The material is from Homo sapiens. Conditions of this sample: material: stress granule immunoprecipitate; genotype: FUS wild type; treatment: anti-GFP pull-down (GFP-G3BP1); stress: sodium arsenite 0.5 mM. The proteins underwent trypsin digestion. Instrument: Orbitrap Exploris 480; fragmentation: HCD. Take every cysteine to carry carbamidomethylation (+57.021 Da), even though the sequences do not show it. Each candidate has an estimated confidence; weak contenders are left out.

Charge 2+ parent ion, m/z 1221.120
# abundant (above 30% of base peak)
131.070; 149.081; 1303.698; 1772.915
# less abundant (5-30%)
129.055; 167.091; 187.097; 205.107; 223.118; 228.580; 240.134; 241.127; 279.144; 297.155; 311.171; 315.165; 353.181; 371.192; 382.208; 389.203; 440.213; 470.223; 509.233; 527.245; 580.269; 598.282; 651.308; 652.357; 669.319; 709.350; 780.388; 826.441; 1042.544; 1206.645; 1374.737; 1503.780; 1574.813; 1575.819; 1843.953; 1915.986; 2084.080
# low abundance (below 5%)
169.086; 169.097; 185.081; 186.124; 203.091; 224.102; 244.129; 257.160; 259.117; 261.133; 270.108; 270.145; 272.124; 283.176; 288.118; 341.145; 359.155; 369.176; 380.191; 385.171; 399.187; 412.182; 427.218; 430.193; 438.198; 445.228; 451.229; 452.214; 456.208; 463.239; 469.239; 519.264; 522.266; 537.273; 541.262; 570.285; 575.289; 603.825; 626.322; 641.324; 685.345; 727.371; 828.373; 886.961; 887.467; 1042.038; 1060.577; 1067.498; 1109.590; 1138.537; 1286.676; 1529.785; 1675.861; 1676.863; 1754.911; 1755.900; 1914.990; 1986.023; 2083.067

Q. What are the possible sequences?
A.
* ESAAPAAAPTAEAPPPSVVTRPEPQ [secure, 99%]

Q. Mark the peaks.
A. 1303.698 is y12 | 1772.915 is y17 | 1374.737 is y13 | 669.319 is b8 | 311.171 is int AAPA | 1843.953 is y18 | 240.134 is int AAP | 1206.645 is y11 | 470.223 is y4 | 1503.780 is y14 | 598.282 is b7 | 580.269 is b7-18 | 651.308 is b8-18 | 1042.544 is y21^2 M+1 | 652.357 is y12^2 | 527.245 is b6 | 1575.819 is y15 M+1 | 509.233 is b6-18 | 1915.986 is y19 M+1 | 826.441 is y7 | 1574.813 is y15 | 2084.080 is y21 M+1 | 359.155 is b4 | 169.097 is int AP | 244.129 is y2 | 1138.537 is b13 | 1042.038 is y21^2 | 270.108 is b3-18 | 369.176 is int AEAP | 1755.900 is y17-17 | 341.145 is b4-18 | 288.118 is b3 | 399.187 is int PTAE | 2083.067 is y21 | 641.324 is a8 | 456.208 is b5 | 1676.863 is y16 M+1 | 570.285 is a7 | 887.467 is y17^2 M+1 | 1914.990 is y19 | 1754.911 is y17-18 | 1109.590 is y10 | 1286.676 is y12-17 | 727.371 is y6 | 1675.861 is y16 | 438.198 is b5-18 | 886.961 is y17^2 | 270.145 is int APT | 1067.498 is b12 | 452.214 is y4-18 | 272.124 is int AEA | 1986.023 is y20 | 626.322 is y5

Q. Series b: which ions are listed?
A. b3, b4, b5, b6, b7, b8, b12 and b13.